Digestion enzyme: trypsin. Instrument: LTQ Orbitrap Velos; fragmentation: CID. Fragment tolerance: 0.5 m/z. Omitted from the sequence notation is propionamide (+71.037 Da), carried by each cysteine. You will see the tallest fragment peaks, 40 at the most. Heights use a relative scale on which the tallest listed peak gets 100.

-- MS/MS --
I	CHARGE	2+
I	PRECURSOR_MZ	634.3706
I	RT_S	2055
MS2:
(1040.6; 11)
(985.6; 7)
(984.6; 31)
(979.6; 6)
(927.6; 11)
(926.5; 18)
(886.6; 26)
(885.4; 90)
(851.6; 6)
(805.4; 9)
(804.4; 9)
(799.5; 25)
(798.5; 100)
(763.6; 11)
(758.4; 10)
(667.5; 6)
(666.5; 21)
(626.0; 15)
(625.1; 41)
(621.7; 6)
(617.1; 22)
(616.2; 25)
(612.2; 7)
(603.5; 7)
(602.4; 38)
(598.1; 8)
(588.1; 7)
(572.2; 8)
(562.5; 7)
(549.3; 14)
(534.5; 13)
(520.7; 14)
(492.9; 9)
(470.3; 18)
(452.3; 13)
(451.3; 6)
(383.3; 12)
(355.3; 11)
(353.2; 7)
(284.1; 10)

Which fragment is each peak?
b3 = 284.1 | a4 = 355.3 | b4 = 383.3 | b5-H2O = 452.3 | b5 = 470.3 | y9(2+) = 492.9 | y10(2+) or b6-H2O = 549.3 | y5 = 602.4 | y5 iso1 = 603.5 | parent-H2O(2+) = 625.1 | b7 = 666.5 | b7 iso1 = 667.5 | b8 = 763.6 | y7 = 798.5 | y7 iso1 = 799.5 | y8 = 885.4 | y8 iso1 = 886.6 | y9 = 984.6 | y9 iso1 = 985.6

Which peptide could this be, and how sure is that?
VAIVSPVPQTTR
Match confidence: high
Also possible: n/a

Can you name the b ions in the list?
b3, b4, b5, b7 and b8.

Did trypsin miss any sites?
No site was missed.